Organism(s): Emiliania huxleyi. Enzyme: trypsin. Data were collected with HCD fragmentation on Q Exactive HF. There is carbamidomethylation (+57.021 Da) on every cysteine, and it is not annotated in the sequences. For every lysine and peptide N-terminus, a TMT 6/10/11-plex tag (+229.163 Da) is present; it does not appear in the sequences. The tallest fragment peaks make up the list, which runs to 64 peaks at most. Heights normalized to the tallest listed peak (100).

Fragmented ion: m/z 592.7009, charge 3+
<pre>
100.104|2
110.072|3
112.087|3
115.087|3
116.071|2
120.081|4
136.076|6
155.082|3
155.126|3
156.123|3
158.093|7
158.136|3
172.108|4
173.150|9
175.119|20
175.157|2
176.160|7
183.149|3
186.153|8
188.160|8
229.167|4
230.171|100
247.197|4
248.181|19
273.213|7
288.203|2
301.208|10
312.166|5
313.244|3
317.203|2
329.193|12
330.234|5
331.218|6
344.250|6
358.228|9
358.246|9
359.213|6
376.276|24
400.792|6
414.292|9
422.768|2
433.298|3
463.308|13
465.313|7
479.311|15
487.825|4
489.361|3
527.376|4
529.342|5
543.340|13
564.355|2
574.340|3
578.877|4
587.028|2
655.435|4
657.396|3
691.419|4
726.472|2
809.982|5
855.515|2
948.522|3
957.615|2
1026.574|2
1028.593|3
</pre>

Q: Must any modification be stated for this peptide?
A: The answer is no.

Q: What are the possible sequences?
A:
#1 QKLEQVESK - 99%

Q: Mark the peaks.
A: whole tag (230.171), a1 (330.234), b1 (358.228), b2 2+ (358.246), y1 (376.276), y2 (463.308), b4 2+ (479.311), b5 2+ (543.340), y3-H2O (574.340), precursor-NH3 3+ (587.028), b7 2+ (657.396), y4 (691.419), y6 (948.522), b4 (957.615)

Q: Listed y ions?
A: y1, y2, y4 and y6.

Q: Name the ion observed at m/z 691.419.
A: The peak at m/z 691.419 is the ion y4, which here means the last 4 residues (VESK), charge 1+.